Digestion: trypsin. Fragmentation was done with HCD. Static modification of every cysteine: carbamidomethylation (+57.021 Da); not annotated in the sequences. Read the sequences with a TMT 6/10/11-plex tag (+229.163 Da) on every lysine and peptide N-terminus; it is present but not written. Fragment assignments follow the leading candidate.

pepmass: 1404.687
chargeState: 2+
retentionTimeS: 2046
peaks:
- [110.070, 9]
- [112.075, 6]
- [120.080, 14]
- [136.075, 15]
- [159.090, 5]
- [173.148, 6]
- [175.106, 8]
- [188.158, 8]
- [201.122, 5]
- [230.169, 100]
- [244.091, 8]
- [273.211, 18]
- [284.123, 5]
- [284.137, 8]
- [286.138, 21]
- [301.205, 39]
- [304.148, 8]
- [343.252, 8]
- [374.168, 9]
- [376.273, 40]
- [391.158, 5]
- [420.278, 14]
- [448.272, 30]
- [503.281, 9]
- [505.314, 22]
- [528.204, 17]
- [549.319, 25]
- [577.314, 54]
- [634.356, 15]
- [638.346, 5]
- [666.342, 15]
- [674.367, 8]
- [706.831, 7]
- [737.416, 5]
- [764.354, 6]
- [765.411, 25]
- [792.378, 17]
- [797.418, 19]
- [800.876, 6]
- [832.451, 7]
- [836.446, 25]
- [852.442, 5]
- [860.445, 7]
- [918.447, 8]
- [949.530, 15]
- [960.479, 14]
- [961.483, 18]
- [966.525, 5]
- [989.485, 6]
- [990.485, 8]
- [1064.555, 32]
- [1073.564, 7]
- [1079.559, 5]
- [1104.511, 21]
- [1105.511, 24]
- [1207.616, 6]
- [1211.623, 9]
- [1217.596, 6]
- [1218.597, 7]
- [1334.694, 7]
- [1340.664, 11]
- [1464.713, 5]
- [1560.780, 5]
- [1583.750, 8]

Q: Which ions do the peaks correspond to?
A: 120.080: imm F, 136.075: imm Y, 159.090: imm W, 230.169: tag ion, 244.091: internal EN, 273.211: a1, 284.137: internal PW, 301.205: b1, 374.168: internal FEP, 376.273: y1, 391.158: internal ENF, 420.278: a2, 448.272: b2, 505.314: y2, 528.204: internal PWED, 549.319: a3, 577.314: b3, 634.356: y3, 674.367: b4, 797.418: y4, 832.451: a5, 860.445: b5, 960.479: y5, 989.485: b6, 1073.564: y6, 1104.511: b7, 1105.511: b7 iso1, 1217.596: b8, 1218.597: b8 iso1

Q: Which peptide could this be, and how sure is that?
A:
  AFEPWEDIQENFLYYEEK (99%)

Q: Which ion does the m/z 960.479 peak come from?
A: m/z 960.479 is due to y5, that is, the last 5 residues (YYEEK), charge 1+.